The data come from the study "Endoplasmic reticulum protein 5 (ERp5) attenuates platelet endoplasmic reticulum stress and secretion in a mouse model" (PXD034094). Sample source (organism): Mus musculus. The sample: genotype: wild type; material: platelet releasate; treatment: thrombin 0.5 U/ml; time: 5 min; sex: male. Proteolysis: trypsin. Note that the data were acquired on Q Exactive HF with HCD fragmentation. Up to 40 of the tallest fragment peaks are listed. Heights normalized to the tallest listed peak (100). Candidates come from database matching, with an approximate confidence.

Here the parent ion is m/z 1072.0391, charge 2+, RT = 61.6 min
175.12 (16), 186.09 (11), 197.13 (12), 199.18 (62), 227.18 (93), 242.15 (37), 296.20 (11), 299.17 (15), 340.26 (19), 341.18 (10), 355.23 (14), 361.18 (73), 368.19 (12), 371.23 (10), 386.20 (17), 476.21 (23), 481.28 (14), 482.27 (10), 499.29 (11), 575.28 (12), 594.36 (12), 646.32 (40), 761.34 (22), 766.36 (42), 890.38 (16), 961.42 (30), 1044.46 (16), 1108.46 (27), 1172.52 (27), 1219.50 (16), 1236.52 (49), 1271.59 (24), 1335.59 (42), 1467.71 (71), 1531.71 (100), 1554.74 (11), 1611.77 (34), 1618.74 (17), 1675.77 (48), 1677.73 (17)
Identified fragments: 1531.71 (y14) | 227.18 (b2) | 361.18 (y3) | 1467.71 (y14-CH4SO) | 199.18 (a2) | 1236.52 (y11) | 1675.77 (y16) | 766.36 (y14++) | 1335.59 (y12) | 646.32 (y6) | 242.15 (internal-LQ) | 1611.77 (y16-CH4SO) | 961.42 (y9) | 1108.46 (y10) | 1172.52 (y11-CH4SO) | 1271.59 (y12-CH4SO) | 476.21 (y4) | 761.34 (y7) | 340.26 (b3) | 1618.74 (y15) | 386.20 (internal-LQGS) | 1044.46 (y10-CH4SO) | 1219.50 (y11-NH3) | 175.12 (y1) | 299.17 (internal-LQG) | 355.23 (internal-ILQ) | 197.13 (internal-PV) | 594.36 (b6-H2O) | 575.28 (y5) | 1554.74 (y15-CH4SO) | 296.20 (internal-PVV) | 186.09 (internal-QG) | 341.18 (internal-GSPV)
Suggested sequence: IILQGSPVVQM[Oxidation]AEDAVDGER (high, 99%)
Modifications: oxidation on M11
Calculated mass: 2142.0627 Da
Mass error: +0.4 ppm
Cleavages seen: 15 of 19
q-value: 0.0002
Protein: Complement C3 (C3, P01027)
Residues: 980-999
Taxon: Mus musculus
Neutral mass: 2142.064 Da